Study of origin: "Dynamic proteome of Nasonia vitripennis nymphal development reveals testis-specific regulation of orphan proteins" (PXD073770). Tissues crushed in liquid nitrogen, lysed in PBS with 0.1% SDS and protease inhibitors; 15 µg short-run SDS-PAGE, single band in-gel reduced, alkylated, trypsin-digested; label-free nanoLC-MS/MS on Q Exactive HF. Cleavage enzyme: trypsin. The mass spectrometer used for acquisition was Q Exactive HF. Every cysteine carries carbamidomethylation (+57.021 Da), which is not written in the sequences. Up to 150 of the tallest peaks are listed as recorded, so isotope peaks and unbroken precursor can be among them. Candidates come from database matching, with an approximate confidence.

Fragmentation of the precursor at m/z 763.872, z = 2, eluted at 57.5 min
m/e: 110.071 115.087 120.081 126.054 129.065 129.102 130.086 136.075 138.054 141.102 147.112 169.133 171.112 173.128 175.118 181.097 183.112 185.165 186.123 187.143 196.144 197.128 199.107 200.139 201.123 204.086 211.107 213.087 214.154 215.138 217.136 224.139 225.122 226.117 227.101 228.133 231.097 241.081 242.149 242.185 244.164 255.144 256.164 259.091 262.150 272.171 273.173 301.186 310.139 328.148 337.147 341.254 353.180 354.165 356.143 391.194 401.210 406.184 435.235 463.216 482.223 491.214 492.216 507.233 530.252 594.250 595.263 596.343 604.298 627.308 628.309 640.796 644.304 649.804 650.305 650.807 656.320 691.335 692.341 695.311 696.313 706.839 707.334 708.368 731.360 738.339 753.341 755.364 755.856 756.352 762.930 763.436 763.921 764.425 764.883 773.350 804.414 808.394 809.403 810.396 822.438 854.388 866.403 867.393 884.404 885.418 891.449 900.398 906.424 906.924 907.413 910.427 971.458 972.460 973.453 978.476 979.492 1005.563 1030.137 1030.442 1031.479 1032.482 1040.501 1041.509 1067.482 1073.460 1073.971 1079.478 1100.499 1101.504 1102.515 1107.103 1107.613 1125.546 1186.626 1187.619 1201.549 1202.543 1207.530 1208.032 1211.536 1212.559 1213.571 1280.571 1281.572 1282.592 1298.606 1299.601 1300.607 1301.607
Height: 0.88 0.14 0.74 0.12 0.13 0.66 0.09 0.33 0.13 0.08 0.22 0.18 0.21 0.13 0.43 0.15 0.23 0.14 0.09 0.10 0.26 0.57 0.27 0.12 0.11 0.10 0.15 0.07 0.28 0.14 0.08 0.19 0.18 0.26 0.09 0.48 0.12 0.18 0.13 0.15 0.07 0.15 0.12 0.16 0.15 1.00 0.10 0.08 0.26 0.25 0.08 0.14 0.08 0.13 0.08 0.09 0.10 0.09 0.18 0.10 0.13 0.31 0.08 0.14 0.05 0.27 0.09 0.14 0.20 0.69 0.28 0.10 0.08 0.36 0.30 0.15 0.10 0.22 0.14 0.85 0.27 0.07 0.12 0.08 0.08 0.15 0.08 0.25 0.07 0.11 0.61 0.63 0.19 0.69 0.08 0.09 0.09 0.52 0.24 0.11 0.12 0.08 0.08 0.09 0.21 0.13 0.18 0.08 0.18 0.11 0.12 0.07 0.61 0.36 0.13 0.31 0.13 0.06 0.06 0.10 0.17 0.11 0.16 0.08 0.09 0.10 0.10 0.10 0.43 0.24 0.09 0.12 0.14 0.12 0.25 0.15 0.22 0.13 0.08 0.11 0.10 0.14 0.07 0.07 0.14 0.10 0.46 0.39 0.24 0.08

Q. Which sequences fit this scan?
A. LNSSFSSLSLNDSR
Assignment confidence: strong
Alternative assignments: n/a

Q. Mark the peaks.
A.
* 120.081 = imm F
* 175.118 = y1
* 200.139 = a2
* 211.107 = b2-NH3
* 228.133 = b2
* 262.150 = y2
* 491.214 = y4
* 492.216 = y4 M+1
* 604.298 = y5
* 691.335 = y6
* 692.341 = y6 M+1
* 707.334 = y13²⁺
* 755.364 = prec-NH3²⁺
* 804.414 = y7
* 891.449 = y8
* 906.424 = b9-NH3
* 978.476 = y9
* 1125.546 = y10
* 1212.559 = y11
* 1213.571 = y11 M+1
* 1282.592 = y12-NH3
Probable co-eluting peptide: LNPTEYITSTACR/2 at m/z 763.38, with y3 406.184, y4 507.233, y6 695.311, y7 808.394, y8 971.458, y9 1100.499, y10 1201.549, y11 1298.606